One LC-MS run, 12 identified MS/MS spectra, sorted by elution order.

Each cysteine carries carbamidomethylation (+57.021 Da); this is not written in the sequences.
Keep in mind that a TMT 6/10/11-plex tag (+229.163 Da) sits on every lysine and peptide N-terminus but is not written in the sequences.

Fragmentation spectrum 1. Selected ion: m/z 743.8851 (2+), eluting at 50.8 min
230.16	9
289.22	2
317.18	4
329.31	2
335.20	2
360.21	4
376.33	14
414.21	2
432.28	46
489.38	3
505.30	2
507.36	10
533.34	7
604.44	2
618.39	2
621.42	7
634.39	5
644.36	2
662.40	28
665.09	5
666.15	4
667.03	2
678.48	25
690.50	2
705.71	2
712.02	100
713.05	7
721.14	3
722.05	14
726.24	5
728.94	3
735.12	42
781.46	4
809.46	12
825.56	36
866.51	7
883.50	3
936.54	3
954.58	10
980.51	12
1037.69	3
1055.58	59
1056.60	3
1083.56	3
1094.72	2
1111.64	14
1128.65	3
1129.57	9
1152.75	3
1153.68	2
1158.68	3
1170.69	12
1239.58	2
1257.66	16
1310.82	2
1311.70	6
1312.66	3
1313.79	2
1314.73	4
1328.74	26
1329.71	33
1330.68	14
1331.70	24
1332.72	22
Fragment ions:
| m/z | ion |
|---|---|
| 376.33 | y1 |
| 507.36 | y2 |
| 621.42 | y3 |
| 678.48 | y4 |
| 825.56 | y5 |
| 954.58 | y6 |
| 1055.58 | y7 |
| 1170.69 | y8 |
| 317.18 | b1 |
| 432.28 | b2 |
| 533.34 | b3 |
| 662.40 | b4 |
| 809.46 | b5 |
| 866.51 | b6 |
| 980.51 | b7 |
| 1111.64 | b8 |
| 489.38 | y2-18 |
| 604.44 | y3-17 |
| 936.54 | y6-18 |
| 1037.69 | y7-18 |
| 1152.75 | y8-18 |
| 414.21 | b2-18 |
| 644.36 | b4-18 |
| 289.22 | a1 |
| 505.30 | a3 |
| 634.39 | a4 |
| 781.46 | a5 |
| 1083.56 | a8 |
| 735.12 | parent-18^2+ |
| 1056.60 | y7 M+1 |
Candidate: SDTEFGNMK [firm, 99%]
Observed mass: 1485.756 Da

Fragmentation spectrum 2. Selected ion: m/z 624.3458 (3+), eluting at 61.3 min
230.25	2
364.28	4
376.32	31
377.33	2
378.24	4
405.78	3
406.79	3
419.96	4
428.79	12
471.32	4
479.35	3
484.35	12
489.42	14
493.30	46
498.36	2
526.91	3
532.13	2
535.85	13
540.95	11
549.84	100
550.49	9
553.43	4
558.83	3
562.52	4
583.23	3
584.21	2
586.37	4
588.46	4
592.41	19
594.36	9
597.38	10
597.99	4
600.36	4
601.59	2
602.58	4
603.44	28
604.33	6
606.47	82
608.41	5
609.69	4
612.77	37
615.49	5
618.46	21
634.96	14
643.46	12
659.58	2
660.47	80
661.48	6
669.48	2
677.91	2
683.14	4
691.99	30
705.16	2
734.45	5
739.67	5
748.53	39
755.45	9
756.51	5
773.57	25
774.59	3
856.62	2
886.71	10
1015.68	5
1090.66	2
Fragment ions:
| m/z | ion |
|---|---|
| 376.32 | y1 |
| 489.42 | y2 |
| 603.44 | y3 |
| 660.47 | y4 |
| 773.57 | y5 |
| 886.71 | y6 |
| 1015.68 | y7 |
| 558.83 | y8^2+ |
| 755.45 | b4 |
| 428.79 | b5^2+ |
| 493.30 | b6^2+ |
| 549.84 | b7^2+ |
| 606.47 | b8^2+ |
| 634.96 | b9^2+ |
| 691.99 | b10^2+ |
| 748.53 | b11^2+ |
| 643.46 | y4-17 |
| 600.36 | b3-18 |
| 484.35 | b6-18^2+ |
| 540.95 | b7-18^2+ |
| 597.38 | b8-18^2+ |
| 377.33 | y1 M+1 |
| 604.33 | y3 M+1 |
| 661.48 | y4 M+1 |
| 774.59 | y5 M+1 |
Candidate: CNNHTELLGNLK [firm, 99%]
Observed mass: 1870.016 Da

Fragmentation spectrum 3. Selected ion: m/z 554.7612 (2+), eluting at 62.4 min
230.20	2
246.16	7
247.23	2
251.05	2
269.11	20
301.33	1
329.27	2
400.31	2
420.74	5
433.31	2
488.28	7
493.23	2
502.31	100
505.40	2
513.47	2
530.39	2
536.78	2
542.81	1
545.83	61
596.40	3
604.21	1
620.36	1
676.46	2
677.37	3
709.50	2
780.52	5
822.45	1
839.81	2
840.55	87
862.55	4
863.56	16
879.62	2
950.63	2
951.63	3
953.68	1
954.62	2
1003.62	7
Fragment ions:
| m/z | ion |
|---|---|
| 269.11 | y2 |
| 677.37 | b4 |
| 840.55 | b5 |
| 1003.62 | b6 |
| 488.28 | b2-17 |
| 545.83 | parent-18^2+ |
Candidate: FQDGYYS [firm, 99%]
Observed mass: 1107.508 Da

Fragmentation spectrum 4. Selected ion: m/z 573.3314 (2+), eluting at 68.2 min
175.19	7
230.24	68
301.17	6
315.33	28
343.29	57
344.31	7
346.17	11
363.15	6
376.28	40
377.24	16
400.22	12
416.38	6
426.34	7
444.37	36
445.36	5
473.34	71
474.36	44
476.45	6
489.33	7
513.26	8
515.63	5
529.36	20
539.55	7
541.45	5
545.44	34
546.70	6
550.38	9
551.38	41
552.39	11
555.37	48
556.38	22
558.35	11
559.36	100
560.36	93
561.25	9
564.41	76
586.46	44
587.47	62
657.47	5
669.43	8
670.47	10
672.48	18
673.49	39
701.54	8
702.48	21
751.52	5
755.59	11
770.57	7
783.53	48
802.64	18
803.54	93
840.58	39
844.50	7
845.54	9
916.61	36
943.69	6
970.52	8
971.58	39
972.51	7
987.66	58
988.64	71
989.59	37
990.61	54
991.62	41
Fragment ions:
| m/z | ion |
|---|---|
| 175.19 | y1 |
| 363.15 | y3 |
| 476.45 | y4 |
| 702.48 | y6 |
| 803.54 | y7 |
| 343.29 | b1 |
| 444.37 | b2 |
| 670.47 | b4 |
| 783.53 | b5 |
| 840.58 | b6 |
| 971.58 | b7 |
| 346.17 | y3-17 |
| 426.34 | b2-18 |
| 555.37 | b3-18 |
| 315.33 | a1 |
| 416.38 | a2 |
| 545.44 | a3 |
| 943.69 | a7 |
| 564.41 | parent-18^2+ |
| 445.36 | b2 M+1 |
| 972.51 | b7 M+1 |
Candidate: LTEPLGMR [good, 95%]
Observed mass: 1144.648 Da

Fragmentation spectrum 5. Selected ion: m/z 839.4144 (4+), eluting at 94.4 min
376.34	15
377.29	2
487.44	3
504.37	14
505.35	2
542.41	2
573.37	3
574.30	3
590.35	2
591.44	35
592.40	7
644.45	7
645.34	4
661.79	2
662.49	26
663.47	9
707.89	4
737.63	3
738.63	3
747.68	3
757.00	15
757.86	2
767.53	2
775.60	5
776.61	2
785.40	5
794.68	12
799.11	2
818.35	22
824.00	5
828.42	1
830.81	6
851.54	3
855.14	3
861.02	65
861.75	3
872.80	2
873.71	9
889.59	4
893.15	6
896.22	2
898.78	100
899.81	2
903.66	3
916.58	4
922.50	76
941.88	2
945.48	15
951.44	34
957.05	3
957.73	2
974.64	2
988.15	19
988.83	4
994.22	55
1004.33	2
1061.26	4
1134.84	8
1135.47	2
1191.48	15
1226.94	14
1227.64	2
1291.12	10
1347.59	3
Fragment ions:
| m/z | ion |
|---|---|
| 376.34 | y1 |
| 504.37 | y2 |
| 591.44 | y3 |
| 662.49 | y4 |
| 775.60 | y5 |
| 903.66 | y6 |
| 974.64 | y7 |
| 851.54 | y13^2+ |
| 542.41 | b9^2+ |
| 799.11 | b14^2+ |
| 1061.26 | b19^2+ |
| 1134.84 | b20^2+ |
| 757.00 | b20^3+ |
| 1191.48 | b21^2+ |
| 794.68 | b21^3+ |
| 1226.94 | b22^2+ |
| 861.02 | b23^3+ |
| 898.78 | b24^3+ |
| 922.50 | b25^3+ |
| 994.22 | b27^3+ |
| 487.44 | y2-17 |
| 573.37 | y3-18 |
| 574.30 | y3-17 |
| 644.45 | y4-18 |
| 818.35 | b22^3+ or b15-18^2+ |
| 951.44 | b26^3+ or b17-18^2+ |
| 377.29 | y1 M+1 |
| 505.35 | y2 M+1 |
| 592.40 | y3 M+1 |
| 663.47 | y4 M+1 |
| 776.61 | y5 M+1 |
Candidate: EEHGSGAADANQAEGHESNFIAQLASQK [firm, 99%]
Observed mass: 3353.628 Da

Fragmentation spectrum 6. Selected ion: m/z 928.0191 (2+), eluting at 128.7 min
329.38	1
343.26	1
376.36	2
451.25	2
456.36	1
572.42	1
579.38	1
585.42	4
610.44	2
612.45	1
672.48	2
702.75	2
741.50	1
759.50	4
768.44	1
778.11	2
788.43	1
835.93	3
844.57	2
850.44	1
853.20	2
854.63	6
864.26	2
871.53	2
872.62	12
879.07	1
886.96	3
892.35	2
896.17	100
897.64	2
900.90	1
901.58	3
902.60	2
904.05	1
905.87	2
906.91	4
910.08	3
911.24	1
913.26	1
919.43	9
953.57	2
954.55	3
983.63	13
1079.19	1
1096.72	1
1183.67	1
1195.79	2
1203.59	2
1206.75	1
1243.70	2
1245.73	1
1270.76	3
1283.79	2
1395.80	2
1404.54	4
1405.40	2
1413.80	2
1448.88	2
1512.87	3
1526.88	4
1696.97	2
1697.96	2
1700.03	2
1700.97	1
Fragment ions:
| m/z | ion |
|---|---|
| 376.36 | y1 |
| 610.44 | y3 |
| 983.63 | y6 |
| 1270.76 | y9 |
| 1512.87 | y11 |
| 585.42 | b3 |
| 759.50 | b5 |
| 872.62 | b6 |
| 1245.73 | b9 |
| 854.63 | b6-18 |
| 844.57 | a6 |
| 919.43 | parent-18^2+ |
Candidate: ILESSIPM(+15.99)EYAK [firm, 99%]
Observed mass: 1854.024 Da

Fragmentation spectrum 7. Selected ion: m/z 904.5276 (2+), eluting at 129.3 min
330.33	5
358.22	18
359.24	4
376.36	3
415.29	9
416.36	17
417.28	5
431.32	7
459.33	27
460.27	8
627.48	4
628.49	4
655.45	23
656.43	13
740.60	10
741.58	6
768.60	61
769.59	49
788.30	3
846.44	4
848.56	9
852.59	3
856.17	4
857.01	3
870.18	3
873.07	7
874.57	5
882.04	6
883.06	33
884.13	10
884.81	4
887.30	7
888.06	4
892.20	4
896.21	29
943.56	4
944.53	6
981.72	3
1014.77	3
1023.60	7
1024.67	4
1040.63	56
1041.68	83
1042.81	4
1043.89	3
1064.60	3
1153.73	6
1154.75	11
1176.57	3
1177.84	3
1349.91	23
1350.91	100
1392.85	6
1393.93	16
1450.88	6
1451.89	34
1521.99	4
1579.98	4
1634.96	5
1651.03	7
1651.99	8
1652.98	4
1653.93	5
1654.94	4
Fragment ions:
| m/z | ion |
|---|---|
| 416.36 | y3 |
| 846.44 | y7 |
| 943.56 | y8 |
| 1040.63 | y9 |
| 1153.73 | y10 |
| 1349.91 | y12 |
| 1450.88 | y13 |
| 358.22 | b1 |
| 459.33 | b2 |
| 655.45 | b4 |
| 768.60 | b5 |
| 1392.85 | b11 |
| 1023.60 | y9-17 |
| 848.56 | b6-17 |
| 944.53 | b7-18 |
| 330.33 | a1 |
| 431.32 | a2 |
| 627.48 | a4 |
| 740.60 | a5 |
| 359.24 | b1 M+1 |
| 417.28 | y3 M+1 |
| 460.27 | b2 M+1 |
| 656.43 | b4 M+1 |
| 1024.67 | y9-17 M+1 |
Candidate: QTPVLPPTITDQIR [firm, 99%]
Observed mass: 1807.041 Da

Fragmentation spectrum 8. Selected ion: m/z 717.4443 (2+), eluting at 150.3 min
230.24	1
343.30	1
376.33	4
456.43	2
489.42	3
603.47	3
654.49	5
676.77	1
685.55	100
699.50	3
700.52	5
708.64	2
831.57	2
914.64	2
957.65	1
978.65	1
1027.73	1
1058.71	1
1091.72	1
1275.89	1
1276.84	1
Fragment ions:
| m/z | ion |
|---|---|
| 376.33 | y1 |
| 489.42 | y2 |
| 343.30 | b1 |
| 456.43 | b2 |
| 1058.71 | b7 |
| 699.50 | y4-17 |
| 700.52 | b4-18 |
| 708.64 | parent-18^2+ |
Candidate: LLM(+15.99)DINLK [firm, 99%]
Observed mass: 1432.874 Da

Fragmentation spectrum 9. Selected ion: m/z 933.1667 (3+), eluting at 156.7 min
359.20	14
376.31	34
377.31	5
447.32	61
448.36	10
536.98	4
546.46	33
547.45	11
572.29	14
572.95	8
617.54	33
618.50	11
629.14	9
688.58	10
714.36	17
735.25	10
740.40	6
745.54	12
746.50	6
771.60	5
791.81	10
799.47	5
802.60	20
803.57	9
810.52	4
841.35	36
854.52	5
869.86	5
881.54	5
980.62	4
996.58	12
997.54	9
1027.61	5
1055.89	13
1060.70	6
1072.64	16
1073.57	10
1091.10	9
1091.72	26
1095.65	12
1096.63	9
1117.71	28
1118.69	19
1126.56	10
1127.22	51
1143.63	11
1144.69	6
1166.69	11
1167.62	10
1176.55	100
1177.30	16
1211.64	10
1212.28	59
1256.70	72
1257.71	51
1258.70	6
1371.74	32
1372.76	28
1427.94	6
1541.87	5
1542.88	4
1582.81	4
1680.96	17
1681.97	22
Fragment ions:
| m/z | ion |
|---|---|
| 376.31 | y1 |
| 447.32 | y2 |
| 546.46 | y3 |
| 617.54 | y4 |
| 688.58 | y5 |
| 745.54 | y6 |
| 802.60 | y7 |
| 1060.70 | y9 |
| 1117.71 | y10 |
| 714.36 | y13^2+ |
| 1541.87 | y14 |
| 771.60 | y14^2+ |
| 359.20 | b1 |
| 799.47 | b6 |
| 1072.64 | b8 |
| 536.98 | b8^2+ |
| 1143.63 | b9 |
| 1256.70 | b10 |
| 629.14 | b10^2+ |
| 1371.74 | b11 |
| 735.25 | b12^2+ |
| 791.81 | b13^2+ |
| 1680.96 | b14 |
| 841.35 | b14^2+ |
| 869.86 | b15^2+ |
| 1055.89 | b19^2+ |
| 1176.55 | b22^2+ |
| 1211.64 | b23^2+ |
| 854.52 | y16-18^2+ |
| 1126.56 | b21^2+ or b9-17 |
| 377.31 | y1 M+1 |
| 448.36 | y2 M+1 |
| 547.45 | y3 M+1 |
| 618.50 | y4 M+1 |
| 746.50 | y6 M+1 |
| 803.57 | y7 M+1 |
| 1073.57 | b8 M+1 |
| 1118.69 | y10 M+1 |
| 1144.69 | b9 M+1 |
| 1257.71 | b10 M+1 |
| 1372.76 | b11 M+1 |
| 1542.88 | y14 M+1 |
| 1681.97 | b14 M+1 |
Candidate: EPGSQACLAIDPLVGEEGGAAVAK [firm, 99%]
Observed mass: 2796.478 Da

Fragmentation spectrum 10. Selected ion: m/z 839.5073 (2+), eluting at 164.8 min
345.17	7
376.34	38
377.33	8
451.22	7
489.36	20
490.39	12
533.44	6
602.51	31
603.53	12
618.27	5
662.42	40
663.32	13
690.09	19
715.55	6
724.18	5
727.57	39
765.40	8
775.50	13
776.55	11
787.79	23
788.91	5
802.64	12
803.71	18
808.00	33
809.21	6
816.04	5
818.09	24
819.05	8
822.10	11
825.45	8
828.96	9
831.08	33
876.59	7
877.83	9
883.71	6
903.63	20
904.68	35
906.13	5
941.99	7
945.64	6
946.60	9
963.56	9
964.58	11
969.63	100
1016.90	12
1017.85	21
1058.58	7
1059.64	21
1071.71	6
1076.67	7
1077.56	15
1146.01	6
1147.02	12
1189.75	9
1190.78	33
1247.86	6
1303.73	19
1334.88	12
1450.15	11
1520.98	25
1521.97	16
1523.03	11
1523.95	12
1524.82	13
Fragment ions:
| m/z | ion |
|---|---|
| 376.34 | y1 |
| 489.36 | y2 |
| 602.51 | y3 |
| 715.55 | y4 |
| 802.64 | y5 |
| 903.63 | y6 |
| 1016.90 | y7 |
| 345.17 | b1 |
| 533.44 | b3 |
| 662.42 | b4 |
| 775.50 | b5 |
| 876.59 | b6 |
| 963.56 | b7 |
| 1076.67 | b8 |
| 1189.75 | b9 |
| 945.64 | b7-18 |
| 1058.58 | b8-18 |
| 377.33 | y1 M+1 |
| 603.53 | y3 M+1 |
| 663.32 | b4 M+1 |
Candidate: DSTEITSILLK [firm, 99%]
Observed mass: 1677.000 Da

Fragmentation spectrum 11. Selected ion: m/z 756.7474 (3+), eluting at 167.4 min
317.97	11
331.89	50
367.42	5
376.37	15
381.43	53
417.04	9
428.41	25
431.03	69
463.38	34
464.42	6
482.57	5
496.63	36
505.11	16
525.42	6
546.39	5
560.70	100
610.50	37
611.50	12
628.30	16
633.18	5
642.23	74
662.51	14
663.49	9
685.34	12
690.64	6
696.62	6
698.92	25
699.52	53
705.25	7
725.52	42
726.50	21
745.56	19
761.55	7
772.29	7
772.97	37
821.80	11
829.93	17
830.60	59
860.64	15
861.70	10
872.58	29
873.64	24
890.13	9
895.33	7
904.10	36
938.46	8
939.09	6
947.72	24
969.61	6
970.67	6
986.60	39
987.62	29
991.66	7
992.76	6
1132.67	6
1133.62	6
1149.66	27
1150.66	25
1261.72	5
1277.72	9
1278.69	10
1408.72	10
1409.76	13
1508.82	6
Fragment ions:
| m/z | ion |
|---|---|
| 376.37 | y1 |
| 463.38 | y2 |
| 610.50 | y3 |
| 725.52 | y4 |
| 872.58 | y5 |
| 986.60 | y6 |
| 1149.66 | y7 |
| 1277.72 | y8 |
| 1408.72 | y9 |
| 705.25 | y9^2+ |
| 428.41 | b2 |
| 525.42 | b3 |
| 662.51 | b4 |
| 331.89 | b4^2+ |
| 761.55 | b5 |
| 381.43 | b5^2+ |
| 860.64 | b6 |
| 431.03 | b6^2+ |
| 991.66 | b7 |
| 496.63 | b7^2+ |
| 560.70 | b8^2+ |
| 642.23 | b9^2+ |
| 698.92 | b10^2+ |
| 829.93 | b12^2+ |
| 969.61 | y6-17 |
| 1132.67 | y7-17 |
| 745.56 | y10-18^2+ |
| 633.18 | b9-18^2+ |
| 464.42 | y2 M+1 |
| 611.50 | y3 M+1 |
| 726.50 | y4 M+1 |
| 861.70 | b6 M+1 |
| 987.62 | y6 M+1 |
Candidate: VVPHVVMQYNFDFSK [firm, 99%]
Observed mass: 2267.220 Da

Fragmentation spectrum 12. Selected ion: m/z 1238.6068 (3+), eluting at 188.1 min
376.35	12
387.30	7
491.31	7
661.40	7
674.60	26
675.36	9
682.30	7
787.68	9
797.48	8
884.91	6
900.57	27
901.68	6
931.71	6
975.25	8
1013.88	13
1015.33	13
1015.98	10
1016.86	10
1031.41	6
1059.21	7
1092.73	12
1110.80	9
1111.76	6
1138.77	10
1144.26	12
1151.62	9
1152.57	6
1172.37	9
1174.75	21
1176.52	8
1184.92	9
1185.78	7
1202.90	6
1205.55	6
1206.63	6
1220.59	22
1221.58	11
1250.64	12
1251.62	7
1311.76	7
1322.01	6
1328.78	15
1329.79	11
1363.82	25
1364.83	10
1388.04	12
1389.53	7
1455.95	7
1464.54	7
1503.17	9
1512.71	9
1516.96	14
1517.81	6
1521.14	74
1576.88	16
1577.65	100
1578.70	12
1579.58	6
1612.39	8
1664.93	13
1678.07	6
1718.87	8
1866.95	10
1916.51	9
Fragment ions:
| m/z | ion |
|---|---|
| 387.30 | y3 |
| 674.60 | y6 |
| 787.68 | y7 |
| 1328.78 | y12 |
| 1516.96 | y14 |
| 1718.87 | y16 |
| 1176.52 | y21^2+ |
| 1151.62 | b8 |
| 1250.64 | b9 |
| 1363.82 | b10 |
| 1866.95 | b14 |
| 1464.54 | b24^2+ |
| 1521.14 | b25^2+ |
| 1311.76 | y12-17 |
| 1184.92 | b19-18^2+ |
| 1152.57 | b8 M+1 |
| 1251.62 | b9 M+1 |
| 1329.79 | y12 M+1 |
| 1364.83 | b10 M+1 |
| 1517.81 | y14 M+1 |
Candidate: GFDPFMNLVIDECVEMATSGQQNNIGMVVIR [good, 90%]
Observed mass: 3712.799 Da

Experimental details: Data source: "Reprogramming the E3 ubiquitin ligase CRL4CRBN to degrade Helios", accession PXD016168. Sample organism: Homo sapiens. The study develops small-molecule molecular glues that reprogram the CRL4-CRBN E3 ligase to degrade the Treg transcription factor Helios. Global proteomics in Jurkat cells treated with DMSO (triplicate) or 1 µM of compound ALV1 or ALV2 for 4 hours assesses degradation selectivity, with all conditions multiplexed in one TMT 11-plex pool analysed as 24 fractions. Recorded for this sample: run type: fraction series; strain: Jurkat; material: cells; health: T-cell acute lymphoblastic leukemia cell line; time: 4 hours; tmt channels: vehicle (DMSO) x3, ALV1 1 µM, ALV2 1 µM; fraction: 17. Enzyme used for proteolysis: trypsin. The instrument was Orbitrap Fusion Lumos, and the fragmentation method was CID. Low-resolution MS/MS; allow 0.5 m/z on fragment masses.